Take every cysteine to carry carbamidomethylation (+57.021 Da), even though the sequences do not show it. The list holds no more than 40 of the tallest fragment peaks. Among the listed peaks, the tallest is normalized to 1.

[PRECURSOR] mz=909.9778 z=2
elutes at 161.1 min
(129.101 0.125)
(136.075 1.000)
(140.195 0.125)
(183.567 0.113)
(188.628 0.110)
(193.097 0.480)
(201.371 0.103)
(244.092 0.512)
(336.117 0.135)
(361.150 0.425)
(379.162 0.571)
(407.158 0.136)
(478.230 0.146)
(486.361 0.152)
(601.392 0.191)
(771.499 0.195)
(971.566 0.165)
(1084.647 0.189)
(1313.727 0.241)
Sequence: ADGYVDNLAEAVDLLLK - 0.99
Mods: none | Chemical formula: C81H131N19O28 | Explained intensity: 71% | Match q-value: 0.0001 | Measured neutral mass: 1817.941 Da
Fragment matches: 129.101 is y1-H2O; 136.075 is immonium Y; 244.092 is b3; 336.117 is internal DGY; 379.162 is a4; 407.158 is b4; 486.361 is y4; 601.392 is y5; 771.499 is y7; 971.566 is y9; 1084.647 is y10; 1313.727 is y12

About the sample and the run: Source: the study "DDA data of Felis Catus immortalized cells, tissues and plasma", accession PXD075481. Taxonomy: Felis catus. Sample details: material: brain tissue; health: healthy. Digestion enzyme: trypsin. Run on Q Exactive HF, fragmented with HCD.